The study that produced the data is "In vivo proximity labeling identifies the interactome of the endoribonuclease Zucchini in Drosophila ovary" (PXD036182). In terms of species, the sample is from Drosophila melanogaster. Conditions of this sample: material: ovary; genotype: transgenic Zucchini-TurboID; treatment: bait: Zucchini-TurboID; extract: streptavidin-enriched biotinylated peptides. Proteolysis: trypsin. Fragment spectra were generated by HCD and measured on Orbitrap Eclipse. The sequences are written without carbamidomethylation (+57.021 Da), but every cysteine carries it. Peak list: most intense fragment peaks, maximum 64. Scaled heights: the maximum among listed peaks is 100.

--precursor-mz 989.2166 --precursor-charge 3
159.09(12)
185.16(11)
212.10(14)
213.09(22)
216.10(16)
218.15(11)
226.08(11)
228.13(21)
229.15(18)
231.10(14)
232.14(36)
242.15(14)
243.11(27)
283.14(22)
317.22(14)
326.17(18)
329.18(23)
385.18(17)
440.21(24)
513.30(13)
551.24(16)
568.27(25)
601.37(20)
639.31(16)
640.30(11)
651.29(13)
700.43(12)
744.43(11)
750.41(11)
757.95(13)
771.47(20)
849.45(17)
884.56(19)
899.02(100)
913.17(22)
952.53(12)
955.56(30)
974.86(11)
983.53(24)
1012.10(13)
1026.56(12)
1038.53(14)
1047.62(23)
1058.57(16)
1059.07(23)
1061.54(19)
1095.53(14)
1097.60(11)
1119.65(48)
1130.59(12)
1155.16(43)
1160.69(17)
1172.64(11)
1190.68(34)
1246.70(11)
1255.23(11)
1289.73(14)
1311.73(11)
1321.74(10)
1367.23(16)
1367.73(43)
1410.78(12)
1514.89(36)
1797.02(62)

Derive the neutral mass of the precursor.
A neutral mass of 2964.628 Da follows from (m/z − 1.00728) × 3.

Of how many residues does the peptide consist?
28 amino acid residues.

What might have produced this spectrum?
ETLNQAASQLLPNAPKELYIAVGNLVAK - confident

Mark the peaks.
- internal PN, 212.10
- b2-18, 213.09
- internal SQ, 216.10
- y2, 218.15
- internal LN, 228.13
- b2, 231.10
- internal QL, 242.15
- internal NQ, 243.11
- internal PNA, 283.14
- y3, 317.22
- b3-18, 326.17
- internal TLN, 329.18
- internal NQAA, 385.18
- b4-18, 440.21
- b5-18, 568.27
- y6, 601.37
- b6-18, 639.31
- b6-17, 640.30
- y7, 700.43
- internal PKELYI, 744.43
- y14^2, 757.95
- y8, 771.47
- y9, 884.56
- y17^2, 899.02
- y18^2, 955.56
- y19^2, 1012.10
- b10-18, 1038.53
- y10, 1047.62
- y21^2, 1119.65
- y22^2, 1155.16
- y11, 1160.69
- y23^2, 1190.68
- y25^2, 1311.73
- y14, 1514.89
- y17, 1797.02